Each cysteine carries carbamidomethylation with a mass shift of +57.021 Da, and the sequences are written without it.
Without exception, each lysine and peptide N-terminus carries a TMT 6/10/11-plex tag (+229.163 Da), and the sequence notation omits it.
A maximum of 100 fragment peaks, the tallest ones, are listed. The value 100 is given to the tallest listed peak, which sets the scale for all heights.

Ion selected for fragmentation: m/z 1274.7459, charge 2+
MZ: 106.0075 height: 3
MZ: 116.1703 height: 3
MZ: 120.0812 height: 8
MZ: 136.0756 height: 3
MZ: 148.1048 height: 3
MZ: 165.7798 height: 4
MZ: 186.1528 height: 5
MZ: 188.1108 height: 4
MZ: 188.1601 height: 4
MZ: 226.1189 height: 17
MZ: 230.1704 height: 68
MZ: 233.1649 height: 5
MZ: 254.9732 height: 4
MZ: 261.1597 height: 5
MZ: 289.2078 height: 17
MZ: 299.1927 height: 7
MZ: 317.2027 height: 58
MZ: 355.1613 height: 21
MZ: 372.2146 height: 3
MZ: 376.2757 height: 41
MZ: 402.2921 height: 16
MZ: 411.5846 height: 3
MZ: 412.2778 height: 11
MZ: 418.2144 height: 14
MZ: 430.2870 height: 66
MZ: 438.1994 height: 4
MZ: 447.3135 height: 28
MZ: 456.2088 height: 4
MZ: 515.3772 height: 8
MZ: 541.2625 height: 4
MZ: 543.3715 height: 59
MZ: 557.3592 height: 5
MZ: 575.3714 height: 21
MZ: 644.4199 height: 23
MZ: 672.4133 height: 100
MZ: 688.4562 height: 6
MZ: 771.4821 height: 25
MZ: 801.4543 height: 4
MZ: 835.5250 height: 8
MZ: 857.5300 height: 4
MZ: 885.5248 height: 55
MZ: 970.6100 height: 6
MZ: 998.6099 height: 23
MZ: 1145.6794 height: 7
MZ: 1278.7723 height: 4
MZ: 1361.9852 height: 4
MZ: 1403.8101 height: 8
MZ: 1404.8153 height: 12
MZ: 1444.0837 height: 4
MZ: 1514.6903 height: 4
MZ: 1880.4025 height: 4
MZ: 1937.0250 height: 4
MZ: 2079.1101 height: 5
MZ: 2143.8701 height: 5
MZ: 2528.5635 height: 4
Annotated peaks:
y1 +K: 376.2757
y2 +A: 447.3135
y3 +Q: 575.3714
y4 +L: 688.4562
y5 +F: 835.5250
y10: 1403.8101
b1 +S: 317.2027
b2 +L: 430.2870
b3 +L: 543.3715
b4 +E: 672.4133
b5 +V: 771.4821
b6 +N: 885.5248
b7 +L: 998.6099
b8 +F: 1145.6794
y3-H2O: 557.3592
b2-H2O: 412.2778
a1: 289.2078
a2: 402.2921
a3: 515.3772
a4: 644.4199
a6: 857.5300
a7: 970.6100
internal PQ: 226.1189
internal LF-CO: 233.1649
internal LF: 261.1597
internal PQE: 355.1613
internal PQET: 456.2088
immonium F: 120.0812
tag ion: 230.1704
y10 isotope: 1404.8153
Top hit: SLLEVNLFPQETLFLQAK (99%)
Modified residues: only the fixed ones; Mass error: +2.1 ppm; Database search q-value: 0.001; Protein match: FAS-associated factor 1 (Faf1, P54731); Residues: 631-648; Observed mass: 2547.477 Da

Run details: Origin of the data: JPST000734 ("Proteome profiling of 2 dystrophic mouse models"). Organism of origin: Mus musculus. Sample details: strain: C57BL/6 background; material: tibialis anterior muscle; health: mixed: healthy and Duchenne muscular dystrophy models; time: 80 weeks of age; multiplexed genotypes: wild type, mdx, mdx52 (3 mice each); fraction: IEF fraction 51. For digestion, trypsin was used. For these measurements the instrument was Q Exactive and fragmentation was done by HCD.